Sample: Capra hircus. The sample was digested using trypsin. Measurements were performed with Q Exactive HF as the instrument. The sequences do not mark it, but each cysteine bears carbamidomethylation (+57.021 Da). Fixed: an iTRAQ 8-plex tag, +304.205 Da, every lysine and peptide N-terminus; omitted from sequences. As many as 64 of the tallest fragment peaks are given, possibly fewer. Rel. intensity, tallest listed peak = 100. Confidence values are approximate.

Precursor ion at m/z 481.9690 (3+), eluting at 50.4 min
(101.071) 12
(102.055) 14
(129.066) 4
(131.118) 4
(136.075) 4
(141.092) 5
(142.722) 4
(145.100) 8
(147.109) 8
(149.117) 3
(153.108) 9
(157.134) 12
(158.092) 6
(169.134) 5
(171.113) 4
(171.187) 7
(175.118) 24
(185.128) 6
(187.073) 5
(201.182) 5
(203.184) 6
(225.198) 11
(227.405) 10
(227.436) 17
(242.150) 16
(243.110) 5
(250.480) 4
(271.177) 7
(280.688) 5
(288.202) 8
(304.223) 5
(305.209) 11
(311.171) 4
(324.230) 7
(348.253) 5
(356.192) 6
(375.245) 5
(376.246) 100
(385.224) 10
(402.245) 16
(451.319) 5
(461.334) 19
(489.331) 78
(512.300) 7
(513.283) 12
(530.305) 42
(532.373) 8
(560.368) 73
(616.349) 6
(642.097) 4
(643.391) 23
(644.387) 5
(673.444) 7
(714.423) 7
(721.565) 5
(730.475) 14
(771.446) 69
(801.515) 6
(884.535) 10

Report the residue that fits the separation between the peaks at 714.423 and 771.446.
Spacing 57.023 -> glycine (G), residue mass 57.021.

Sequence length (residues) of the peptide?
11 residues.

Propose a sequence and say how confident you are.
ALALGALQNIR (confidence 99%)

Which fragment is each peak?
101.071 immonium Q
129.066 int(GA)
157.134 int(LA-28)
158.092 y1-17
171.113 int(LG)
175.118 y1
185.128 int(LA)
242.150 int(LQ)
243.110 int(QN)
271.177 y2-17
288.202 y2
305.209 whole tag
348.253 a1
356.192 int(LQN)
376.246 b1
385.224 y3-17
402.245 y3
461.334 a2
489.331 b2
513.283 y4-17
530.305 y4
532.373 a3
560.368 b3
643.391 y5
673.444 b4
714.423 y6
730.475 b5
771.446 y7
801.515 b6
884.535 y8